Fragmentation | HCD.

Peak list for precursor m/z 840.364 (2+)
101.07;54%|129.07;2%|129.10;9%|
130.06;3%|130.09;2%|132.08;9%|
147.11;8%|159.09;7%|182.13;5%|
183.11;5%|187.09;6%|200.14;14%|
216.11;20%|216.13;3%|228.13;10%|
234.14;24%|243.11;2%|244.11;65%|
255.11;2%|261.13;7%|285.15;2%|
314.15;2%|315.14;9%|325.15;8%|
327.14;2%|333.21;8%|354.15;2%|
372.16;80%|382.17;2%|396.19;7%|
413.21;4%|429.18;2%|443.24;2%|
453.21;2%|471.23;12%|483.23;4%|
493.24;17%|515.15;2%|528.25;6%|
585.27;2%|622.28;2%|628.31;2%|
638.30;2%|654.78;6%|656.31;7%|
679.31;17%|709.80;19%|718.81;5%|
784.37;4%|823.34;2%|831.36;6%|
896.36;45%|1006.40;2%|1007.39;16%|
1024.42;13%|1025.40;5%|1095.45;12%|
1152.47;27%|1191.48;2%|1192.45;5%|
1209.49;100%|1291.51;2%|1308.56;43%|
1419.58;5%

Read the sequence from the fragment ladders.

The precursor sits at m/z 840.364 with charge 2+, so the neutral mass is 1678.713 Da.

Series: y; read from: C-terminus; start: water plus a proton (19.018):
y1 147.11: +128.09 = K
y2 234.14: +87.03 = S
y3 333.21: +99.07 = V
y4 493.24: +160.03 = C(+57.02)
y5 622.28: +129.04 = E
y6 679.31: +57.03 = G
y8 896.36: +217.05 = perhaps C(+57.02) + G (order unknown)
y9 1024.42: +128.06 = Q
y10 1095.45: +71.03 = A
y11 1152.47: +57.02 = G
y12 1209.49: +57.02 = G
y13 1308.56: +99.07 = V
MH+ exceeds the last y ion by 371.16, corresponding to residues not identified by this step

b series, N-terminal residue first, counted from a proton (1.007):
b2 244.11: +243.10 = perhaps D + K, or D + Q, or E + N, or G + W (order unknown)
b3 372.16: +128.05 = Q
b4 471.23: +99.07 = V
b5 528.25: +57.02 = G
b? 656.31: +128.06 = perhaps Q, or A + G (order unknown)
b? 784.37: +128.06 = Q

That gives [243.10 Da]QVGGAQ[217.05 Da]GEC[+57.0215]VSK; these steps do not settle the rest.

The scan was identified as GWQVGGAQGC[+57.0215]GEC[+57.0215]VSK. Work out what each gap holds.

243.10 Da is GW, whose residues add up to 243.101.
217.05 Da is GC[+57.0215], whose residues add up to 217.052.
The peptide's calculated mass is 1678.719 Da.

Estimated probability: 99%
Annotation: y12 at 1209.49 | b3 at 372.16 | b2 at 244.11 | Imm-Q at 101.07 | y8 at 896.36 | y13 at 1308.56 | y11 at 1152.47 | y2 at 234.14 | a2 at 216.11 | y14-H2O++ at 709.80 | y4 at 493.24 | y6 at 679.31 | y9-NH3 at 1007.39 | internal QV-CO at 200.14 | y9 at 1024.42 | b4 at 471.23 | y10 at 1095.45 | internal QV at 228.13 | y1-H2O at 129.10 | internal WQ at 315.14 | y1 at 147.11 | y3 at 333.21 | Imm-W at 159.09 | b7 at 656.31 | b5 at 528.25 | y13++ at 654.78 | prec-H2O++ at 831.36 | y14++ at 718.81 | b8 at 784.37 | y2-H2O at 216.13 | y1-NH3 at 130.09 | internal QVG at 285.15 | a4 at 443.24 | internal GA at 129.07 | internal GGAQ at 314.15 | y9-H2O at 1006.40 | y5 at 622.28 | b7-H2O at 638.30 | b3-H2O at 354.15 | y12-H2O at 1191.48